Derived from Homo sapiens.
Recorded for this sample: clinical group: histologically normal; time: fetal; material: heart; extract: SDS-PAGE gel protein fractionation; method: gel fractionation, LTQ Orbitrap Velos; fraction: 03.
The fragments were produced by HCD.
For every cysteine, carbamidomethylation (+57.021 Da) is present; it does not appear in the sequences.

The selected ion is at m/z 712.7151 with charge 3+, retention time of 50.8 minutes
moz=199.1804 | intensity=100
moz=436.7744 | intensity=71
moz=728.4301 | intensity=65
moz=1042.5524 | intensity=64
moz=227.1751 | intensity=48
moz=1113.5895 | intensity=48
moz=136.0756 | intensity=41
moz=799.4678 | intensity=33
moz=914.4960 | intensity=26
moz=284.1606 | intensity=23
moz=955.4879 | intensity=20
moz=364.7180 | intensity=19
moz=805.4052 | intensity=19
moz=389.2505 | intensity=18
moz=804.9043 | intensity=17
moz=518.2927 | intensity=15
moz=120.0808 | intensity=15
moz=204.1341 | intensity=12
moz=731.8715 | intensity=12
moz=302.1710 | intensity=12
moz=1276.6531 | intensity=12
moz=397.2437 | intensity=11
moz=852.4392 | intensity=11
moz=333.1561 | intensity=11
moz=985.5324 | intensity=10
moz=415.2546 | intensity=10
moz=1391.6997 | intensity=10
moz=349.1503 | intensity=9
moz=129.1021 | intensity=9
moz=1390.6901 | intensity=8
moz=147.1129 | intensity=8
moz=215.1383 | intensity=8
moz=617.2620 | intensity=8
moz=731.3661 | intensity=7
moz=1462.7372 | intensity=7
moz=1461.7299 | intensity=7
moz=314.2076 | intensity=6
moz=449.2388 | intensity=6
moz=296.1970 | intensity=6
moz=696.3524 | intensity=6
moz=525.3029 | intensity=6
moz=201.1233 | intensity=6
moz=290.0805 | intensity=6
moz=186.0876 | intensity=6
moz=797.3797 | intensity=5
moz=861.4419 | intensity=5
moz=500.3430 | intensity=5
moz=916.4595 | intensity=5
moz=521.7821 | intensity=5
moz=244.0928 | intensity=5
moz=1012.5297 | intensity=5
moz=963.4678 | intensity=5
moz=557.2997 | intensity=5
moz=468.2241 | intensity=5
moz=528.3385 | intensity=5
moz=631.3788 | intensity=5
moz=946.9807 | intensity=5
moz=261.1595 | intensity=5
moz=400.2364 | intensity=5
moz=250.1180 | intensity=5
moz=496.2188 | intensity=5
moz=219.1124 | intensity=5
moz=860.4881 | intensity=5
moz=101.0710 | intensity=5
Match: LLSTLFANYAGADAPIEKGKG
Probability: 99%
Modifications: none; Molecular formula: C97H154N24O30; Calculated mass: 2135.1263 Da; Mass error: -1.3 ppm; Intensity explained: 85%; From protein: Myosin-7 (MYH7, P12883); Precursor neutral mass: 2135.123 Da
Matched peaks: imm F at 120.0808; imm Y at 136.0756; internal AN at 186.0876; a2 at 199.1804; internal LS at 201.1233; y2 at 204.1341; internal TL at 215.1383; internal FA at 219.1124; b2 at 227.1751; internal GAD at 244.0928; internal LF at 261.1595; internal LST-H2O at 284.1606; b3-H2O at 296.1970; internal LST at 302.1710; b3 at 314.2076; internal FAN at 333.1561; internal ANY at 349.1503; y7++ at 364.7180; y4 at 389.2505; b4-H2O at 397.2437; y8++ at 400.2364; b4 at 415.2546; y9-NH3++ at 449.2388; internal FANY at 496.2188; a5 at 500.3430; y5 at 518.2927; y11++ at 521.7821; internal PIEKG at 525.3029; b5 at 528.3385; y12++ at 557.2997; y6 at 631.3788; y7 at 728.4301; y15++ at 731.3661; y15++ iso1 at 731.8715; y8 at 799.4678; y16++ at 804.9043; y16++ iso1 at 805.4052; y17-H2O++ at 852.4392; b8 at 860.4881; y17++ at 861.4419; y9 at 914.4960; y19-NH3++ at 946.9807; y19++ at 955.4879; y10 at 985.5324; y11 at 1042.5524; y12 at 1113.5895; y13 at 1276.6531; y14 at 1390.6901; y14 iso1 at 1391.6997; y15 at 1461.7299; y15 iso1 at 1462.7372